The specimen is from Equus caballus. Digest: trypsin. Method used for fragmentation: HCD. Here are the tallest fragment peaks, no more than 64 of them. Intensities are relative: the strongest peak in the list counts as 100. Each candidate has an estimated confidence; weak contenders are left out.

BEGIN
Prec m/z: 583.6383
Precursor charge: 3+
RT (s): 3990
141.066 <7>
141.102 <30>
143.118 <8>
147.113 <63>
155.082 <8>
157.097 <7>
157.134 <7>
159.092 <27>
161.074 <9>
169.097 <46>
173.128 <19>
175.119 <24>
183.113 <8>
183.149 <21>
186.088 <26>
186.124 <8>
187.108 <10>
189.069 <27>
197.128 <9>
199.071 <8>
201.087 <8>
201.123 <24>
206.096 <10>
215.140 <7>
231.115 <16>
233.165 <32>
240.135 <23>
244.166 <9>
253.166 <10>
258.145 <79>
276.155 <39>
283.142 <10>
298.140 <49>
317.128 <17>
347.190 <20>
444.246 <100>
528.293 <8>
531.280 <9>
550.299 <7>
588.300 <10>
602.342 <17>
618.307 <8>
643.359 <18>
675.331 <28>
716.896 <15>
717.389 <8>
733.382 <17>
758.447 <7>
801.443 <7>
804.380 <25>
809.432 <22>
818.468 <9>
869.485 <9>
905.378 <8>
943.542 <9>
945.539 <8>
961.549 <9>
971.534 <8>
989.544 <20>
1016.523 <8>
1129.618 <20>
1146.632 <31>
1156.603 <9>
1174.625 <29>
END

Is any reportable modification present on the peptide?
None.

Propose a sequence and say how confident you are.
MGQFIRLVESGSPAEK
Confidence in the match: 99%

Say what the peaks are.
{"y1": 147.11, "y2": 276.16, "y3": 347.19, "y4": 444.25, "y5": 531.28, "y6": 588.30, "y7": 675.33, "y8": 804.38, "y10": 1016.52, "y12²⁺": 643.36, "y13²⁺": 716.90, "y15²⁺": 809.43, "b2": 189.07, "b3": 317.13, "b6": 733.38, "b8": 945.54, "y2-H2O": 258.15, "a2": 161.07, "int. PA-CO": 141.10, "int. PA": 169.10, "int. GQ": 186.09, "int. AE": 201.09, "int. PAE": 298.14}

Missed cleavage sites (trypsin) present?
Yes, 1: after R6.

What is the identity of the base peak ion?
Ion: y4. m/z: 444.246. Corresponds to the last 4 residues (PAEK), charge 1+.